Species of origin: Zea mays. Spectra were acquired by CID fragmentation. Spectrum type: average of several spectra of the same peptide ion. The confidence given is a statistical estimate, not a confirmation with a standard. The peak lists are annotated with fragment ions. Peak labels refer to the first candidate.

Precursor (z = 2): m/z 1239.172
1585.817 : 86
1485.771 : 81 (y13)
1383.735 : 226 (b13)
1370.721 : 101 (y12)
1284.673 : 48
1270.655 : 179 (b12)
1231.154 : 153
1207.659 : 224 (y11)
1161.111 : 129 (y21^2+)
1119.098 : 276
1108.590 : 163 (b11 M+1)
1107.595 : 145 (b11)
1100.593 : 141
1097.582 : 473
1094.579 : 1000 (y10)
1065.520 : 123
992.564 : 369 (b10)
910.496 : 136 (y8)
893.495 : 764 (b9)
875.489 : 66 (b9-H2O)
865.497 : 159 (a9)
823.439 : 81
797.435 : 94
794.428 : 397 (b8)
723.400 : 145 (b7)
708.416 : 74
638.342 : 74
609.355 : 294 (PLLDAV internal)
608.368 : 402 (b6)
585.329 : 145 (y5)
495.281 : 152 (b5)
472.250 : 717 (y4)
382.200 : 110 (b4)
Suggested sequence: GVQPLLDAVVDYLPSPLDLPPMK
Confidence: 0.99
Modified residues: none | Elemental formula: C115H185N25O33S | Theoretical neutral mass: 2476.3287 Da | Intensity explained: 79% | Order not fixed by the main ion series: G1-V2, Q3-P4, P14-S15, P16-D18, P20-K23